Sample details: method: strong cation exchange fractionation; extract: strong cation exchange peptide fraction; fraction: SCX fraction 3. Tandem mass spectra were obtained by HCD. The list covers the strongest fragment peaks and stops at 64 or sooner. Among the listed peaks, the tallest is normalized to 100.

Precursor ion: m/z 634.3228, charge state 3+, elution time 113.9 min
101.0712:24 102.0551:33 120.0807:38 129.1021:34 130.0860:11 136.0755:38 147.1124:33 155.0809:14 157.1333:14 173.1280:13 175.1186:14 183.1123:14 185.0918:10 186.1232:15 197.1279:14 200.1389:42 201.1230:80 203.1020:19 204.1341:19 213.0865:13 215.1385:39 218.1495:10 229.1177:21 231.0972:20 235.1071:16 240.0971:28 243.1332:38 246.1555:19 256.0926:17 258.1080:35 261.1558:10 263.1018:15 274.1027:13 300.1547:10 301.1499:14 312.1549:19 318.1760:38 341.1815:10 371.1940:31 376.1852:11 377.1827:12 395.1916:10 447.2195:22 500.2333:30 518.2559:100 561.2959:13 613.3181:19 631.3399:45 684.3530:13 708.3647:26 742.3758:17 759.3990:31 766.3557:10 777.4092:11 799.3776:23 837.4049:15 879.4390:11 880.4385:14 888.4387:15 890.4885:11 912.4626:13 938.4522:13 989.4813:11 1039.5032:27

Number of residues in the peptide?
It contains 17 residues.

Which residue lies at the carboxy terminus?
Lysine, i.e. K.

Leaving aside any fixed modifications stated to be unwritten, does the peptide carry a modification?
The answer is no.

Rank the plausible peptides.
LEQEIADLTEQIAENGK (confidence 99%)

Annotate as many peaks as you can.
y1 (147.1124), y2 (204.1341), y3 (318.1760), y4 (447.2195), y5 (518.2559), y6 (631.3399), y7 (759.3990), y8 (888.4387), y9 (989.4813), b2 (243.1332), b3 (371.1940), b4 (500.2333), b5 (613.3181), b6 (684.3530), b7 (799.3776), b8 (912.4626), y1-H2O (129.1021), y1-NH3 (130.0860), y2-H2O (186.1232), y3-NH3 (301.1499), y7-NH3 (742.3758), a2 (215.1385), internal-IAD (300.1547), immonium Q (101.0712), immonium E (102.0551)

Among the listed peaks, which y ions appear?
y1, y2, y3, y4, y5, y6, y7, y8 and y9.

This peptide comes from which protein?
Myosin-3 (MYH3, P11055), residues 1506 to 1522.

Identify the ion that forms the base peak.
That's y5 at m/z 518.2559, in other words the last 5 residues (AENGK), charge 1+.